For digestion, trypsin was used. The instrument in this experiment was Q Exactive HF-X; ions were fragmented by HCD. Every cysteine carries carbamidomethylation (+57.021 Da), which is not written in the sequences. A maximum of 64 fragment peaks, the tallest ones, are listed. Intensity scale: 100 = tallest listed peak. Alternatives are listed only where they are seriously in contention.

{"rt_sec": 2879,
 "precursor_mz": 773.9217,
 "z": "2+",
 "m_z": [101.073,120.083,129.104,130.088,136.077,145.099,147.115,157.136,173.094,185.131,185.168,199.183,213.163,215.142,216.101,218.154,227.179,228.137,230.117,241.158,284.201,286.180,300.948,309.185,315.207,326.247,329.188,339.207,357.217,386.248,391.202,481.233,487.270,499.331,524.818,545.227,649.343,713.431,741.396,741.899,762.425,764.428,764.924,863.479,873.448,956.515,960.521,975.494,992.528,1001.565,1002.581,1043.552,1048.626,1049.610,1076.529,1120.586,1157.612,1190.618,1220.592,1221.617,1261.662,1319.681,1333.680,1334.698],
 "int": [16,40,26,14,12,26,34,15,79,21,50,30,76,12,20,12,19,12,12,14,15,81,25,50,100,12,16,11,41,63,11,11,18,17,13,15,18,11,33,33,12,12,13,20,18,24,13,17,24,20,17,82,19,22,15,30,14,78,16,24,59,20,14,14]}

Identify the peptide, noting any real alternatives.
TAIAFSNEDVIAPAK - 0.99

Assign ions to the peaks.
147.12: y1+ +K
218.15: y2+ +A
315.21: y3+ +P
386.25: y4+ +A
499.33: y5+ +I
713.43: y7+ +DV
956.52: y9+ +NE
1043.55: y10+ +S
1190.62: y11+ +F
1261.66: y12+ +A
173.09: b2+ +TA
286.18: b3+ +I
357.22: b4+ +A
129.10: y1-H2O+
130.09: y1-NH3+
339.21: b4-H2O+
145.10: a2+
764.92: precursor-H2O++
157.14: int AI-CO
185.13: int AI
185.17: int VI-CO
213.16: int VI
284.20: int VIA
120.08: imm(F)